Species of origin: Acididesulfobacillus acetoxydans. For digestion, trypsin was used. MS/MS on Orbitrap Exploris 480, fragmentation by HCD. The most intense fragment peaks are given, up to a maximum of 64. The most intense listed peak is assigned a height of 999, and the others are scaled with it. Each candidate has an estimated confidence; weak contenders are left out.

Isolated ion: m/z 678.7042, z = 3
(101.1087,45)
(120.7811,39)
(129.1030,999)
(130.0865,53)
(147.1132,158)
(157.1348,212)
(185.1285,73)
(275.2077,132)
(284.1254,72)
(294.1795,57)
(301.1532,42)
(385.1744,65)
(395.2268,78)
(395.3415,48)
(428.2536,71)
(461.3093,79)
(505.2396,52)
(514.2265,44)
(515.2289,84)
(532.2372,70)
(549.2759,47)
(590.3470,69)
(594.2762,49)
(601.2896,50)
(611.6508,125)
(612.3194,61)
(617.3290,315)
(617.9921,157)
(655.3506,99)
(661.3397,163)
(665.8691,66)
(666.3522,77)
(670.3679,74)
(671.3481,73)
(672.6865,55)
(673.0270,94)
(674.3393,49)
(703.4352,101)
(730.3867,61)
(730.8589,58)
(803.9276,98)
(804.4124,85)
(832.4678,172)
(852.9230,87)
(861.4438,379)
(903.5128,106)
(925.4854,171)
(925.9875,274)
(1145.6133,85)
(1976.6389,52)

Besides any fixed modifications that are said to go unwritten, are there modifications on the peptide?
No, none to report.

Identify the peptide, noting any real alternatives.
ALKDFEGKGNAAELESVKK
Probability: 99%
Alternatives: none

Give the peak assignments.
imm K 101.1087
y1-H2O 129.1030
y1-NH3 130.0865
y1 147.1132
a2 157.1348
b2 185.1285
y2 275.2077
b4 428.2536
y4 461.3093
y5 590.3470
y17^3 617.3290
y13^2 665.8691
precursor-H2O^3 672.6865
precursor-NH3^3 673.0270
y6 703.4352
y14^2 730.3867
y15^2 803.9276
y7 832.4678
y16-NH3^2 852.9230
y16^2 861.4438
y8 903.5128
y17^2 925.4854
y17^2 M+1 925.9875
y11 1145.6133